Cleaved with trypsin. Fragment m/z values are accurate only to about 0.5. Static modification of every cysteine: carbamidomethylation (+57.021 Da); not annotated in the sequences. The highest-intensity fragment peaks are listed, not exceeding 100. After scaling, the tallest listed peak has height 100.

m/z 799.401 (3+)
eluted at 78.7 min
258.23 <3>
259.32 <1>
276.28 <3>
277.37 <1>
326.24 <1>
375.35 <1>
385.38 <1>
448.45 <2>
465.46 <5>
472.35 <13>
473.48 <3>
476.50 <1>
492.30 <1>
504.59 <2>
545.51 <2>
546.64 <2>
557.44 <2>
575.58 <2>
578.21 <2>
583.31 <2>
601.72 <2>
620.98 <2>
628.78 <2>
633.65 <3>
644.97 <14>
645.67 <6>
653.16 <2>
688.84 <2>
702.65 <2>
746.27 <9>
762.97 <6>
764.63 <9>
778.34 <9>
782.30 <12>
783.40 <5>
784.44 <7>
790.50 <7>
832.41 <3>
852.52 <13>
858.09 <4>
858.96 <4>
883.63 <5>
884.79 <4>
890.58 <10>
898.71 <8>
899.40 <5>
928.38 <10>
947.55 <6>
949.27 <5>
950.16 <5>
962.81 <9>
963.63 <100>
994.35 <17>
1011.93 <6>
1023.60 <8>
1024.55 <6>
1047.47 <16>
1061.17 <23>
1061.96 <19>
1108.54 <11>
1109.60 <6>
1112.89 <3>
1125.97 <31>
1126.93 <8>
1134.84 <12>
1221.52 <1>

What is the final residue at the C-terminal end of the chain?
K, lysine.

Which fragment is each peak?
- 276.28: y2
- 472.35: y4
- 644.97: y11 2+
- 702.65: y12 2+
- 1108.54: b9
- 1221.52: b10
- 762.97: b12 2+
- 898.71: b15 2+
- 962.81: b16 2+
- 1061.17: b18 2+
- 1125.97: b19 2+
- 258.23: y2-H2O
- 583.31: y5-H2O
- 782.30: b13-H2O 2+
- 746.27: y13 2+ or b6
- 473.48: y4 isotope
- 1109.60: b9 isotope

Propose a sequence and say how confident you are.
ARFEELCSDLFRGTLEPVEK - 99%

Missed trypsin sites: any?
Yes, 2: after R2 and R12.

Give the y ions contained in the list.
y2, y4, y11 and y12.

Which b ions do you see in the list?
b9, b10, b12, b15, b16, b18 and b19.

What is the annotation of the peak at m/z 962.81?
Ion: b16 2+. m/z: 962.81. Corresponds to the first 16 residues (ARFEELCSDLFRGTLE), charge 2+.